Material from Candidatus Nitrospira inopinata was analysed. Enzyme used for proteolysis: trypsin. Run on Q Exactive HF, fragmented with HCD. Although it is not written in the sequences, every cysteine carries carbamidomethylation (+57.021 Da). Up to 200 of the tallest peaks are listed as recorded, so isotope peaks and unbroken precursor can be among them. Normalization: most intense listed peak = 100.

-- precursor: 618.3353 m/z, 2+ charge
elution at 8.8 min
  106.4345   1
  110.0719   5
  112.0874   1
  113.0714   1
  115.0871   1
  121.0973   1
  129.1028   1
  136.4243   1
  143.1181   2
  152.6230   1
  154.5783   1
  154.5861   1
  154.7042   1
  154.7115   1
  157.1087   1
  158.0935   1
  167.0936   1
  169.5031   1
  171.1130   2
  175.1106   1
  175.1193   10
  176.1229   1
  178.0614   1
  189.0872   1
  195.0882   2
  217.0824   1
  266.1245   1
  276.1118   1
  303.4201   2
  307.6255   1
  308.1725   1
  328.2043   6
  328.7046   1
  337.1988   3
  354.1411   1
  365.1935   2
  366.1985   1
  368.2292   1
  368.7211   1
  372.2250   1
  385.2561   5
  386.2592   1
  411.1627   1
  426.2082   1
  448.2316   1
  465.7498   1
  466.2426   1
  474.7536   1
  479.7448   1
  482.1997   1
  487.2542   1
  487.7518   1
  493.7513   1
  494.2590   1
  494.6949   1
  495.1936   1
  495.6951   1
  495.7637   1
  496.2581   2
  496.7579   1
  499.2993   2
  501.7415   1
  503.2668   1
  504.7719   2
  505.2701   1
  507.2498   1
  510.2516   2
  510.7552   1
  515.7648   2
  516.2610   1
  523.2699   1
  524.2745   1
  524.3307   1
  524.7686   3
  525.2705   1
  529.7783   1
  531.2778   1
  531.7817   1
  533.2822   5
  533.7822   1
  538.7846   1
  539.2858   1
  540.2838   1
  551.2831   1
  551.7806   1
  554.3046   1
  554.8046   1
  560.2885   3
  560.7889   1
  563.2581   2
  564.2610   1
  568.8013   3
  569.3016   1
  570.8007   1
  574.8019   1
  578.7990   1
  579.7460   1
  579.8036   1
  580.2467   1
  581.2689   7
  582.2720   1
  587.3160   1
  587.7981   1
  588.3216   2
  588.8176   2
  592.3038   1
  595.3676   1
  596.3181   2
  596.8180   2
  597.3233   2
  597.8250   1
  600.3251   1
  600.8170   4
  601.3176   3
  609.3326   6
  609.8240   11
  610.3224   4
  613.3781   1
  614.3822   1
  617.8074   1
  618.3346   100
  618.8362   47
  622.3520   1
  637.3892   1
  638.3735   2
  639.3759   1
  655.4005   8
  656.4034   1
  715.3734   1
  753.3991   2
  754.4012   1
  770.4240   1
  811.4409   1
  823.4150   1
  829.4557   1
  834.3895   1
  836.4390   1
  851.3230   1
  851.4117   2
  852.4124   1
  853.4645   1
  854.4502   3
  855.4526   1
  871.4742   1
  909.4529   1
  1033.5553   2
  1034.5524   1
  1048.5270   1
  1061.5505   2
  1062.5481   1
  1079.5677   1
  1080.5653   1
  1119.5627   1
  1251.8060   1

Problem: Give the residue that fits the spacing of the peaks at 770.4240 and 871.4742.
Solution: Delta = 101.0502; match: threonine (T) (residue mass 101.0477).

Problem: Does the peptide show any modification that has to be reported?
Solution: Nope.

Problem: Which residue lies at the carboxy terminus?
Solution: The residue is arginine (R).

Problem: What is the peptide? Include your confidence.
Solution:
  VAGHTDNRPLR: firm

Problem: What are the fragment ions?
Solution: {"110.0719": "H immonium", "112.0874": "R-NH3 immonium", "143.1181": "a2", "157.1087": "y1-H2O", "158.0935": "y1-NH3", "167.0936": "GH-CO internal", "171.1130": "b2", "175.1193": "y1", "176.1229": "y1 iso1", "189.0872": "TD-CO internal", "195.0882": "GH internal", "217.0824": "TD internal", "266.1245": "AGH internal", "328.2043": "y5++", "328.7046": "y5++ iso1", "337.1988": "a4", "354.1411": "HTD internal", "365.1935": "b4", "366.1985": "b4 iso1", "368.2292": "y3-NH3", "385.2561": "y3", "386.2592": "y3 iso1", "411.1627": "GHTD internal", "426.2082": "b8++", "448.2316": "b5-H2O", "466.2426": "b5", "495.7637": "y8-H2O++", "496.2581": "y8-NH3++", "496.7579": "y8-NH3++ iso1", "504.7719": "y8++", "505.2701": "y8++ iso1", "524.3307": "y4-NH3", "524.7686": "y9-NH3++", "525.2705": "y9-NH3++ iso1", "531.2778": "b10++", "533.2822": "y9++", "533.7822": "y9++ iso1", "560.2885": "y10-NH3++", "560.7889": "y10-NH3++ iso1", "563.2581": "b6-H2O", "564.2610": "b6-H2O iso1", "568.8013": "y10++", "569.3016": "y10++ iso1", "581.2689": "b6", "582.2720": "b6 iso1", "609.3326": "precursor-H2O++", "609.8240": "precursor-NH3++", "610.3224": "precursor-NH3++ iso1", "618.3346": "precursor++", "618.8362": "precursor++ iso1", "638.3735": "y5-NH3", "639.3759": "y5-NH3 iso1", "655.4005": "y5", "656.4034": "y5 iso1", "753.3991": "y6-NH3", "754.4012": "y6-NH3 iso1", "770.4240": "y6", "823.4150": "a8", "834.3895": "b8-NH3", "851.4117": "b8", "852.4124": "b8 iso1", "853.4645": "y7-H2O", "854.4502": "y7-NH3", "855.4526": "y7-NH3 iso1", "871.4742": "y7", "1033.5553": "a10", "1034.5524": "a10 iso1", "1048.5270": "y9-NH3", "1061.5505": "b10", "1062.5481": "b10 iso1", "1119.5627": "y10-NH3"}

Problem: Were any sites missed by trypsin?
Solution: None.

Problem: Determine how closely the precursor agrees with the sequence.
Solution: Computed m/z 618.3338, giving +2.4 ppm error.

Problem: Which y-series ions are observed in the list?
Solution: y1, y3, y5, y6, y7, y8, y9 and y10.